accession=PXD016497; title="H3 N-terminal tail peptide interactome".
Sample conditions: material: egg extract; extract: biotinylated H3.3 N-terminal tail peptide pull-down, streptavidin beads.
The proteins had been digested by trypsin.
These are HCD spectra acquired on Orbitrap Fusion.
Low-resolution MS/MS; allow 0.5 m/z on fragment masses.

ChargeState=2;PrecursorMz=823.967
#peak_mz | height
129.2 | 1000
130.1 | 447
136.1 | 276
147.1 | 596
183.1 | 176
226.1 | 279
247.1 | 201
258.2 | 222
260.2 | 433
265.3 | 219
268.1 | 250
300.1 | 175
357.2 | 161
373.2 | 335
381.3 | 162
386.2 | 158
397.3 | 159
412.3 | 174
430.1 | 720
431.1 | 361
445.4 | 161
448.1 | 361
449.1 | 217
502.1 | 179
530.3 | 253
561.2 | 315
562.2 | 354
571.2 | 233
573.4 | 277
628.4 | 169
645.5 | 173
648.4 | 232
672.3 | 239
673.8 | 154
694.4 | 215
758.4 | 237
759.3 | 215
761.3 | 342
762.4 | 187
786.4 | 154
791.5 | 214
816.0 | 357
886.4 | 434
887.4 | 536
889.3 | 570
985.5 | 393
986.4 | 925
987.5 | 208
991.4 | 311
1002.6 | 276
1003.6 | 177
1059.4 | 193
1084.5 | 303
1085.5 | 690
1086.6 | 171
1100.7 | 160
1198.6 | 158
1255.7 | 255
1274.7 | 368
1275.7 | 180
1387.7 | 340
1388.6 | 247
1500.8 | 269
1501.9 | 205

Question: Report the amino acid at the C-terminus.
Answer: Residue: lysine (K).

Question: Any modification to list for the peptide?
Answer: No modifications to list.

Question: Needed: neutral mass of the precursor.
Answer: Computed: 1645.919 Da. Method: (m/z − 1.00728) × 2.

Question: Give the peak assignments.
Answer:
y1: 147.1
y2: 260.2
y3: 373.2
y6: 645.5
y7: 758.4
y8: 886.4
b3: 448.1
b5: 648.4
b6: 761.3
b7: 889.3
b7^2: 445.4
b8: 1002.6
b9: 1059.4
b9^2: 530.3
b11: 1274.7
b12: 1387.7
b12^2: 694.4
b13: 1500.8
y5-17: 571.2
b3-18: 430.1
a1 or y1-18: 129.2
imm Y: 136.1
b6 isotope: 762.4
b8 isotope: 1003.6
b11 isotope: 1275.7
b12 isotope: 1388.6
b13 isotope: 1501.9

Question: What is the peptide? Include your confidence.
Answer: RYQEALQLGSQLLK
Estimated confidence: secure, 99%

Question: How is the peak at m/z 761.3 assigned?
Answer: m/z 761.3 represents b6, namely the first 6 residues (RYQEAL), charge 1+.

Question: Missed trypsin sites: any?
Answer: 1 found, after R1.

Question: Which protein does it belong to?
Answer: PCI domain-containing protein (XELAEV_18046070mg, A0A974BSZ1), residues 142 to 155.

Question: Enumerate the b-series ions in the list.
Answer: b3, b5, b6, b7, b8, b9, b11, b12 and b13.